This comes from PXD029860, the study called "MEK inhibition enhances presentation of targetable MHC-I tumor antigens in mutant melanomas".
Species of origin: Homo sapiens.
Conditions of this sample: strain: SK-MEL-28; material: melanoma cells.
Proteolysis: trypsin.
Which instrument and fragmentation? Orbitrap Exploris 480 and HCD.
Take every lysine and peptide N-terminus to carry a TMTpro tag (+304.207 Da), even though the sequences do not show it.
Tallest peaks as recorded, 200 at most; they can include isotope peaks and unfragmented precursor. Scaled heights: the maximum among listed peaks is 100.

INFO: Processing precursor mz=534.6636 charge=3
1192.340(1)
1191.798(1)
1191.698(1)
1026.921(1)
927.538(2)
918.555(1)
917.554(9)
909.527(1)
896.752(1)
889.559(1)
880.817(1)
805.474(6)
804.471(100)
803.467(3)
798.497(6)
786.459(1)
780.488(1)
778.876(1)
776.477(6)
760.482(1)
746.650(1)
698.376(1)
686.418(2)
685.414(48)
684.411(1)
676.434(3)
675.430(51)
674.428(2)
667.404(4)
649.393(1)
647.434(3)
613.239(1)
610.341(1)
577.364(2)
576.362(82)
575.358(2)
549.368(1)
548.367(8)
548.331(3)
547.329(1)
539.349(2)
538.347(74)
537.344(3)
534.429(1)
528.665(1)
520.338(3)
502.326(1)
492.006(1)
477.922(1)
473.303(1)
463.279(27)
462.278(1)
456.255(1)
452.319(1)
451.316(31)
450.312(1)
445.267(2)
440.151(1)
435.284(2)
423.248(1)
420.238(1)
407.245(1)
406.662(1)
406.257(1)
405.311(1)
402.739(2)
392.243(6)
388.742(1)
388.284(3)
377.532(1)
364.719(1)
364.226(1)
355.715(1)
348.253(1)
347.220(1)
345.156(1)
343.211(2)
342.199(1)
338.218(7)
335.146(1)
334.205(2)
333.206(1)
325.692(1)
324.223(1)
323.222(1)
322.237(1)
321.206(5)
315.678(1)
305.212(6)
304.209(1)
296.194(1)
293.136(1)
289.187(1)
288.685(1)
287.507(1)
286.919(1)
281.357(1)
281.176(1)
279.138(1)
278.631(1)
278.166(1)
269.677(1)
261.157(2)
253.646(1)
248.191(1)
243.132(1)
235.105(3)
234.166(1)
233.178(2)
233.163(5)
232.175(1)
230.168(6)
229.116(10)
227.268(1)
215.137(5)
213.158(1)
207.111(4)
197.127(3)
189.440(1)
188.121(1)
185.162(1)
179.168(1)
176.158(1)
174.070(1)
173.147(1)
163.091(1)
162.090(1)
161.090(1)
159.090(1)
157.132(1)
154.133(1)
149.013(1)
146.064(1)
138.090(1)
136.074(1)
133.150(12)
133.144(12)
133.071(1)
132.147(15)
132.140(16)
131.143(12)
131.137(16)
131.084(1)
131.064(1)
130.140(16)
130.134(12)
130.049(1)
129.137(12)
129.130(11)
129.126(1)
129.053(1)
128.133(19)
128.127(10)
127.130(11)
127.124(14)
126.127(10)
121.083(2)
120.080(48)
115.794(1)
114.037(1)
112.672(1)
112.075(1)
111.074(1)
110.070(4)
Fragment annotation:
- imm F, 120.080
- imm F isotope, 121.083
- tag reporter, 126.127
- tag reporter, 127.124
- tag reporter, 127.130
- tag reporter, 128.127
- tag reporter, 128.133
- tag reporter, 129.126
- tag reporter, 129.130
- tag reporter, 129.137
- tag reporter, 130.134
- tag reporter, 130.140
- tag reporter, 131.137
- tag reporter, 131.143
- tag reporter, 132.140
- tag reporter, 132.147
- tag reporter, 133.144
- tag reporter, 133.150
- int(IV-CO), 185.162
- int(FS-CO), 207.111
- int(IV), 213.158
- int(EI-CO), 215.137
- int(VE), 229.116
- int(IF-CO), 233.163
- int(IF-CO) isotope, 234.166
- int(FS), 235.105
- int(EI), 243.132
- int(IF), 261.157
- y2 2+, 269.677
- tag ion, 305.212
- y3-H2O 2+, 334.205
- int(IVE), 342.199
- y3 2+, 343.211
- b1, 392.243
- a2, 435.284
- b2-H2O, 445.267
- y1, 451.316
- y1 isotope, 452.319
- b2, 463.279
- y2-H2O, 520.338
- y2, 538.347
- y2 isotope, 539.349
- a3, 548.367
- a3 isotope, 549.368
- b3, 576.362
- b3 isotope, 577.364
- a4, 647.434
- y3-H2O, 667.404
- b4, 675.430
- b4 isotope, 676.434
- y3, 685.414
- y3 isotope, 686.418
- a5, 776.477
- y4-H2O, 780.488
- b5-H2O, 786.459
- y4, 798.497
- b5, 804.471
- b5 isotope, 805.474
- a6, 889.559
- y5-H2O, 909.527
- b6, 917.554
- b6 isotope, 918.555
- y5, 927.538
Match: SAIVEIFSK 99%
Modified residues: only the fixed ones
Calculated monoisotopic mass: 1600.9685 Da
Mass error: +0.3 ppm
Explained intensity: 89%
Backbone bonds with an ion: 8 of 8
Source protein: LIM domain and actin-binding protein 1 (LIMA1, Q9UHB6)
Position in protein: 32-40
Organism: Homo sapiens
Observed mass: 1600.969 Da
Order taken from the database: none